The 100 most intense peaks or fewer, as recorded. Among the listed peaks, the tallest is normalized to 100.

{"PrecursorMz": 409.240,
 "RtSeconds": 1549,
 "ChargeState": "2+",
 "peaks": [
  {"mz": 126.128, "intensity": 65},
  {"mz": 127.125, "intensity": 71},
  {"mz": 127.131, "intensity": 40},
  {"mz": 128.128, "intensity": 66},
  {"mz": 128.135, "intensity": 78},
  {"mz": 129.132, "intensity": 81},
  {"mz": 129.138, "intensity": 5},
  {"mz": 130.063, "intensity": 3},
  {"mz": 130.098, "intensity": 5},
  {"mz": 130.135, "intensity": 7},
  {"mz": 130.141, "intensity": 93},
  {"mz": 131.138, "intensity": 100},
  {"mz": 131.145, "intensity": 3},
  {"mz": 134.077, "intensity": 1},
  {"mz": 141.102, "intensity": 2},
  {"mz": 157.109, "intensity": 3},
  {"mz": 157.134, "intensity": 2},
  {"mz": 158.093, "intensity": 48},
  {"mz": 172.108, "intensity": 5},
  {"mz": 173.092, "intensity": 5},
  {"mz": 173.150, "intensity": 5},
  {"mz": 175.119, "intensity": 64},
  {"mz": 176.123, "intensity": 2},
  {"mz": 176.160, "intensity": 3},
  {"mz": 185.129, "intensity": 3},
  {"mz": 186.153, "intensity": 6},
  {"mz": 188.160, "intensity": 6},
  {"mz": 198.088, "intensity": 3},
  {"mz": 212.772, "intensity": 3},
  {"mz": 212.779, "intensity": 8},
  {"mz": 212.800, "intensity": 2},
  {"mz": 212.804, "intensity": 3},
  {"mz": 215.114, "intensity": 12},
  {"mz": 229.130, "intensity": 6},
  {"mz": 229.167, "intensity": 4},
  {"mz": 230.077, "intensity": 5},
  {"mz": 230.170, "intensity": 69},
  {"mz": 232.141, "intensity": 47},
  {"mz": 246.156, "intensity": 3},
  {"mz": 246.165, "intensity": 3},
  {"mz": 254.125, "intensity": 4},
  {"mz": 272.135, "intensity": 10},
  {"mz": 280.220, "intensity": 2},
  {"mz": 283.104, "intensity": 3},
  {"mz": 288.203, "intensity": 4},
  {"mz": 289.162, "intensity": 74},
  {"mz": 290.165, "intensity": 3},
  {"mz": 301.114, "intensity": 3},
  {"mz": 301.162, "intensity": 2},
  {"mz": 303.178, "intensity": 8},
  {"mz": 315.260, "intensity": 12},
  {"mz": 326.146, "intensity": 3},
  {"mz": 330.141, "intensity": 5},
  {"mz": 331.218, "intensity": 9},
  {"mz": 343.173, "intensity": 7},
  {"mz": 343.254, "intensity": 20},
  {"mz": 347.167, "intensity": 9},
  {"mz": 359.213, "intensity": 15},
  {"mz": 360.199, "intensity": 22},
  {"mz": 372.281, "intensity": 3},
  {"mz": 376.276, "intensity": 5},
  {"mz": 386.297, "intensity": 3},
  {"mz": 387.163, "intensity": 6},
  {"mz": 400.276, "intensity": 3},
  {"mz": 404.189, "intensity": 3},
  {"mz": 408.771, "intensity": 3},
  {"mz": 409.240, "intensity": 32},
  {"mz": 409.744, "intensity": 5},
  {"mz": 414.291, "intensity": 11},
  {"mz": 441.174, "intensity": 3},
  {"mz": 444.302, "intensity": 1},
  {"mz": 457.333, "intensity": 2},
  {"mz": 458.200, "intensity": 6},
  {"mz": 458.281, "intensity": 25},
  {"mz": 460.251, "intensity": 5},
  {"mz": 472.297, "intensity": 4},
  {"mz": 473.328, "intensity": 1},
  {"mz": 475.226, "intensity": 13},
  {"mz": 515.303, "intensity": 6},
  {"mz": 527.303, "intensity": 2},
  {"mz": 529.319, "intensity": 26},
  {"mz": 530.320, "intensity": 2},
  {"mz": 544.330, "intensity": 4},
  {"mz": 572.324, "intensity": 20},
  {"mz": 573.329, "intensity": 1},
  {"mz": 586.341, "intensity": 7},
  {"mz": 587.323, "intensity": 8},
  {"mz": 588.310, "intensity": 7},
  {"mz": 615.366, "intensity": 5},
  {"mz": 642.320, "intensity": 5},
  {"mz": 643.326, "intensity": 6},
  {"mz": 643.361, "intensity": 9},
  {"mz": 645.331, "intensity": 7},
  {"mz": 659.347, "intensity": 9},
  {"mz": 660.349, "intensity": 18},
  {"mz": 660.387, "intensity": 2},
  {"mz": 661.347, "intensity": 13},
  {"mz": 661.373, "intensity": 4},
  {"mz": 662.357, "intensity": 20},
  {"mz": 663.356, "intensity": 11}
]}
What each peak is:
m/z 175.119: y1 +R
m/z 232.141: y2 +G
m/z 661.373: y6
m/z 586.341: b5
m/z 643.361: b6 +G
m/z 157.109: y1-H2O
m/z 158.093: y1-NH3
m/z 215.114: y2-NH3
m/z 615.366: a6
m/z 409.240: precursor(2+)
m/z 126.128: tag reporter
m/z 127.125: tag reporter
m/z 127.131: tag reporter
m/z 128.128: tag reporter
m/z 128.135: tag reporter
m/z 129.132: tag reporter
m/z 129.138: tag reporter
m/z 130.135: tag reporter
m/z 130.141: tag reporter
m/z 131.138: tag reporter
m/z 131.145: tag reporter
m/z 176.123: y1 isotope
m/z 409.744: precursor(2+) isotope
Likeliest peptide: RSRSVGR, fairly confident, 85%
Calculated monoisotopic mass: 816.4678 Da | Order not fixed by the main ion series: S2-V5

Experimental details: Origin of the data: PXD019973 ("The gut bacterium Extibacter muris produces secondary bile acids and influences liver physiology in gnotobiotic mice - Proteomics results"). The sample was taken from Mus musculus. The sample: material: liver. Proteolytic enzyme: trypsin. Spectrometer: Q Exactive HF.